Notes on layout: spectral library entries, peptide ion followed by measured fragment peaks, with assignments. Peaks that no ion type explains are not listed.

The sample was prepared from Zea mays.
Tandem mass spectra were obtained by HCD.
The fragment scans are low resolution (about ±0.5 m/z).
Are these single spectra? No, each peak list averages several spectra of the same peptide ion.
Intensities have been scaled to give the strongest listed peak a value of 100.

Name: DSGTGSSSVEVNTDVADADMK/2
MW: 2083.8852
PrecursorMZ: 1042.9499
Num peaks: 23
129.25 20 y(1)-H2O
147.13 20 y(1)
175.17 18 a(2)
278.20 34 y(2)
464.24 31 y(4)
487.36 24 b(6)-H2O
579.32 26 y(5)
650.40 54 y(6)
651.46 18 y(6) iso1
749.49 26 y(7)
834.55 100 y(16)²⁺
889.35 21 b(10)-H2O
947.51 63 y(9)-H2O
965.60 36 y(9)
1079.64 77 y(10)
1080.51 50 y(10) iso1
1178.60 63 y(11)
1179.70 43 y(11) iso1
1307.66 68 y(12)
1308.66 40 y(12) iso1
1407.79 17 a(15)
1493.92 25 y(14)
1494.86 21 y(14) iso1
Certainty: near certain

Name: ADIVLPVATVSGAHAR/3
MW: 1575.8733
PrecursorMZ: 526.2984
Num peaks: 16
272.23 6 a(3)
300.19 42 b(3)
399.35 18 b(4)
454.32 5 y(4)
511.38 21 y(5)
598.39 65 y(6)
697.48 33 y(7)
698.48 10 y(7) iso1
798.53 52 y(8)
799.53 14 y(8) iso1
851.56 8 y(9)-H2O
869.55 100 y(9)
870.55 32 y(9) iso1
968.61 26 y(10)
969.61 10 y(10) iso1
1065.67 26 y(11)
Certainty: near certain

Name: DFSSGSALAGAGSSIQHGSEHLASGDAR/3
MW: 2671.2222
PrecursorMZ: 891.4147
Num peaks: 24
235.15 40 a(2)
246.20 44 y(2)
263.10 15 b(2)
332.22 13 b(3)-H2O
505.37 15 y(5)
613.37 5 y(19)³⁺
739.50 6 y(14)²⁺
765.50 6 b(8)
826.62 18 y(16)²⁺ or y(8)
855.09 44 y(17)²⁺
859.67 16 b(19)²⁺
910.20 10 y(19)-H2O²⁺
919.20 100 y(19)²⁺
954.69 96 y(20)²⁺
1042.52 9 y(10)
1046.78 24 y(22)²⁺
1099.57 29 y(11)
1100.67 12 y(11) iso1
1118.89 21 y(24)²⁺
1205.90 21 y(26)²⁺
1236.63 24 y(12)
1237.56 11 y(12) iso1
1364.72 13 y(13)
1365.71 6 y(13) iso1
Certainty: near certain

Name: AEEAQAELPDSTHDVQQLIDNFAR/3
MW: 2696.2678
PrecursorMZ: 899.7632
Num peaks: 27
312.18 11 b(3)-H2O
383.27 7 b(4)-H2O
507.37 26 y(4)
508.37 6 y(4) iso1
511.31 6 b(5)-H2O
622.38 16 y(5)
623.44 6 y(5) iso1
728.64 12 y(12)²⁺
735.51 16 y(6)
848.60 13 y(7)
919.87 11 y(16)-H2O²⁺ or y(16)-NH3²⁺
928.81 100 y(16)²⁺
1040.88 14 y(18)-H2O²⁺
1085.36 42 y(19)²⁺
1104.67 18 y(9)
1105.65 9 y(9) iso1
1140.49 14 y(20)-H2O²⁺ or y(20)-NH3²⁺
1184.92 9 y(21)²⁺
1203.75 14 y(10)
1204.73 7 y(10) iso1
1249.46 4 y(22)²⁺
1318.77 16 y(11)
1319.76 10 y(11) iso1
1455.84 10 y(12)
1456.84 6 y(12) iso1
1855.91 7 y(16)
1856.90 5 y(16) iso1
Certainty: near certain